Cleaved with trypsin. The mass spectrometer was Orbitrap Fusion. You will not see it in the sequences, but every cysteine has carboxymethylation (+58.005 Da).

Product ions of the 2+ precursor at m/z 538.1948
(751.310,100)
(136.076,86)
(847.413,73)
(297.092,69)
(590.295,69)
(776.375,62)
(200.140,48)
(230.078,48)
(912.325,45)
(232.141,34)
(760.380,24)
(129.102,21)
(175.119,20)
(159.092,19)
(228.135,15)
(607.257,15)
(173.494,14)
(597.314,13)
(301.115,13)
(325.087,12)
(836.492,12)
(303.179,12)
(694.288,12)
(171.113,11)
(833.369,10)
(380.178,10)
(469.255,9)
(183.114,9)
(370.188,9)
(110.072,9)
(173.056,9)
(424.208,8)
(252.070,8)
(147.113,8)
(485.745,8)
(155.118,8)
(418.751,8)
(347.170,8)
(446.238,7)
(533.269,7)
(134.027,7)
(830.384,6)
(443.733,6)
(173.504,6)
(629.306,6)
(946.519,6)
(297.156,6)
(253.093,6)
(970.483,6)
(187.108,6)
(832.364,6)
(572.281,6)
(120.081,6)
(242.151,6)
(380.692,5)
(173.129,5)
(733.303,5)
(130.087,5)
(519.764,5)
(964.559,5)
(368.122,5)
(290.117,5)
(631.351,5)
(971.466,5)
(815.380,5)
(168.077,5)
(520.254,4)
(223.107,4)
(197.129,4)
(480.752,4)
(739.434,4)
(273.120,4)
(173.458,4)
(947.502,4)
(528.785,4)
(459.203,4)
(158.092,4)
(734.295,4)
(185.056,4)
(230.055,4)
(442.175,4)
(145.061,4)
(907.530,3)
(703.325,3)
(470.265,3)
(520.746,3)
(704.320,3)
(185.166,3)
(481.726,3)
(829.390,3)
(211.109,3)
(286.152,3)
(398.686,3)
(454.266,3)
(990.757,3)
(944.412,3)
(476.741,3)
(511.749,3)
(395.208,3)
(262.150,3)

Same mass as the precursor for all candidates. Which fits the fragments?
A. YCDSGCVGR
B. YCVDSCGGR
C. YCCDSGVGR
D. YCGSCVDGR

D

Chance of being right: 0.99
Peak identities:
mz,ion
136.076,Y immonium
158.092,y1-NH3+
175.119,y1+
232.141,y2+
297.092,a2+
325.087,b2+
347.170,y3+
446.238,y4+
607.257,y5+
694.288,y6+
733.303,y7-H2O+
751.310,y7+
912.325,y8+
Likely co-fragmented peptide: DGGAWGTEQR (2+), giving b2+ 173.056, b3+ 230.078, b4+ 301.115, y2+ 303.179, y4+ 533.269, y5+ 590.295, y6+ 776.375, y7+ 847.413